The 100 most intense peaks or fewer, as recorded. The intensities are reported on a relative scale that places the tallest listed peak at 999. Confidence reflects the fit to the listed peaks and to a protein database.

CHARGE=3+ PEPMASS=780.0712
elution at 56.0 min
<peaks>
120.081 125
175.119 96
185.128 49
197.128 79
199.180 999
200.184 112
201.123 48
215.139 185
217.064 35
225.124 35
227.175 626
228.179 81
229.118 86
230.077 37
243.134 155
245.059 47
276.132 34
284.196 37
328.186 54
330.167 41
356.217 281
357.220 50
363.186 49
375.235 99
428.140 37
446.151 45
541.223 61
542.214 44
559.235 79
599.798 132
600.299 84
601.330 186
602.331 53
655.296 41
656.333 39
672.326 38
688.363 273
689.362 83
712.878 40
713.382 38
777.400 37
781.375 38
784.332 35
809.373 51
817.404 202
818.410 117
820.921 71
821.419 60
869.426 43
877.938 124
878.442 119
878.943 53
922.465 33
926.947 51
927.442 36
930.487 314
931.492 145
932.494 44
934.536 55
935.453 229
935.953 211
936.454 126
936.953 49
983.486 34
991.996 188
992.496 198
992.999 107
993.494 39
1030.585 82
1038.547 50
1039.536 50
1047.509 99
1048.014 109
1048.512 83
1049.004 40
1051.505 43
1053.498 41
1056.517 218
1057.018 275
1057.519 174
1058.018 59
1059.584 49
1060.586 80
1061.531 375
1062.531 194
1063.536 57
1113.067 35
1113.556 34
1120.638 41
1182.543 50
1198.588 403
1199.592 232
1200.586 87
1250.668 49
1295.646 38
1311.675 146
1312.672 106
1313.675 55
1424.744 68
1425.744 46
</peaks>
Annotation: y_1 175.119, a_2 199.180, a_2 13C 200.184, int. SL 201.123, int. LE-CO 215.139, int. LE-H2O 225.124, b_2 227.175, b_2 13C 228.179, int. ID 229.118, int. DN 230.077, int. LE 243.134, int. SEL 330.167, b_3 356.217, b_3 13C 357.220, y_3 375.235, int. DNSE 446.151, y_10^2+ 599.798, y_10^2+ 13C 600.299, y_5 601.330, y_5 13C 602.331, y_11^2+ 656.333, y_6 688.363, y_6 13C 689.362, y_12^2+ 712.878, y_12^2+ 13C 713.382, y_13^2+ 777.400, y_7 817.404, y_7 13C 818.410, y_14^2+ 820.921, y_14^2+ 13C 821.419, y_15^2+ 877.938, y_15^2+ 13C 878.442, y_15^2+ 13C2 878.943, y_16-NH3^2+ 926.947, y_16-NH3^2+ 13C 927.442, y_8 930.487, y_8 13C 931.492, y_8 13C2 932.494, y_16^2+ 935.453, y_16^2+ 13C 935.953, y_16^2+ 13C2 936.454, y_16^2+ 13C3 936.953, y_17-NH3^2+ 983.486, y_17^2+ 991.996, y_17^2+ 13C 992.496, y_17^2+ 13C2 992.999, y_17^2+ 13C3 993.494, y_18-H2O^2+ 1047.509, y_18-H2O^2+ 13C 1048.014, y_18-H2O^2+ 13C2 1048.512, y_18-H2O^2+ 13C3 1049.004, y_18^2+ 1056.517, y_18^2+ 13C 1057.018, y_18^2+ 13C2 1057.519, y_18^2+ 13C3 1058.018, y_9 1061.531, y_9 13C 1062.531, y_9 13C2 1063.536, y_19^2+ 1113.067, y_10 1198.588, y_10 13C 1199.592, y_10 13C2 1200.586, y_11 1311.675, y_11 13C 1312.672, y_11 13C2 1313.675, y_12 1424.744, y_12 13C 1425.744
Best candidate: LLEIDNSELLHMLESPESLR
Conf.: 99%
Intensity explained: 85%
Bonds covered: 17 of 19
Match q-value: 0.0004
Termini: one end was not made by the enzyme
Order not shown by the fragments: P16-E17, S18-L19

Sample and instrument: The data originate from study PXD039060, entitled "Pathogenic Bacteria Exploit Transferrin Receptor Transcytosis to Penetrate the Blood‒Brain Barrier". The material is from Homo sapiens. Sample conditions: strain: HBMEC (human brain microvascular endothelial cells). The digesting enzyme was trypsin. The spectra come from Q Exactive HF, and fragmentation was by HCD.